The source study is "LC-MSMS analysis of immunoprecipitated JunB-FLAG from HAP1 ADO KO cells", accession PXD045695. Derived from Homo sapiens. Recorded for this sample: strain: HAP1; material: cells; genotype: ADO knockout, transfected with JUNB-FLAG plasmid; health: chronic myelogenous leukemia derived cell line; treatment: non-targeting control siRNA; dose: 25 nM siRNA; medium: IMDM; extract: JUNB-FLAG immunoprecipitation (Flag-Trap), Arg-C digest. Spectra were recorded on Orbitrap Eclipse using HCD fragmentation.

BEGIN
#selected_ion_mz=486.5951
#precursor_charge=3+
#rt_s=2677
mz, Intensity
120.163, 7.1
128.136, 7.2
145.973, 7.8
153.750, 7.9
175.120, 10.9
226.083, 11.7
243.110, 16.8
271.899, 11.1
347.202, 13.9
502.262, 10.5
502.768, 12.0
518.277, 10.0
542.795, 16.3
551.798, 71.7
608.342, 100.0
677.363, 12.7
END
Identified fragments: 175.12 (y1), 347.20 (y3), 502.26 (y8++), 551.80 (y9++), 608.34 (y10++), 243.11 (b2), 542.80 (y9-H2O++), 226.08 (b2-NH3), 502.77 (y8++ isotope)
Interpretation: NQLVRELEEATR (prob. 0.90)
Mass error: +0.0 ppm; Share of listed intensity explained: 81%; Backbone bonds with an ion: 5 of 11; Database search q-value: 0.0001; Source protein: Protein KIBRA (WWC1, Q8IX03); Taxon: Homo sapiens; Observed mass: 1456.763 Da